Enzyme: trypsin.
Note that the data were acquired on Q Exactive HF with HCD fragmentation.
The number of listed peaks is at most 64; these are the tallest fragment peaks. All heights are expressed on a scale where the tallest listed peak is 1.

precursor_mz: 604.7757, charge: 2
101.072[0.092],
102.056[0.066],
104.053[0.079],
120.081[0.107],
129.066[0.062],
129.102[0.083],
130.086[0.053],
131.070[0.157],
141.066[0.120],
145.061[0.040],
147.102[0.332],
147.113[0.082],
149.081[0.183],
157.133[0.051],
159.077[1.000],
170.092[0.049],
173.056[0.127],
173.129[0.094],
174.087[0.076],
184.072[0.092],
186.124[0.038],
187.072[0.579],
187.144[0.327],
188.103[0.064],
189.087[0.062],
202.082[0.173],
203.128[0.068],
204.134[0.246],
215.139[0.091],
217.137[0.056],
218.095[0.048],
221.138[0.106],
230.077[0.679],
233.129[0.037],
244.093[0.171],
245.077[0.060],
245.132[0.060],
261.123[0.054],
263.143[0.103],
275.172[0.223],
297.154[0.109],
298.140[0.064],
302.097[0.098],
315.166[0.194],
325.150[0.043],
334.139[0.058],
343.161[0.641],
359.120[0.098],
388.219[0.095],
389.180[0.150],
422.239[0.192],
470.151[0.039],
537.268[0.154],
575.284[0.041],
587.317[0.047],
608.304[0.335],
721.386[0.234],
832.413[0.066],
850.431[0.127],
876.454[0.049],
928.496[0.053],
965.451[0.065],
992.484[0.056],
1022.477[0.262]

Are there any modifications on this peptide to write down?
Modifications to report: none.

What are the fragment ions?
[(101.07, "internal AG-CO"), (102.06, "imm. E"), (120.08, "imm. F"), (129.07, "internal AG"), (129.10, "y1-H2O+"), (130.09, "y1-NH3+"), (145.06, "internal GD-CO"), (147.11, "y1+"), (159.08, "a2+"), (173.06, "internal GD"), (186.12, "y2-H2O+"), (187.07, "b2+"), (204.13, "y2+"), (244.09, "b3+"), (245.08, "internal DE"), (275.17, "y3+"), (302.10, "internal GDE"), (334.14, "internal ADF"), (359.12, "b4+"), (422.24, "y4+"), (470.15, "b5-H2O+"), (537.27, "y5+"), (608.30, "y6+"), (721.39, "y7+"), (832.41, "y8-H2O+"), (850.43, "y8+"), (965.45, "y9+"), (1022.48, "y10+")]

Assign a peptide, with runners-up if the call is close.
1. DAGDELADFAGK	99%

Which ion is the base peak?
Ion: a2+. m/z: 159.077. Corresponds to the first 2 residues (DA), charge 1+, minus CO.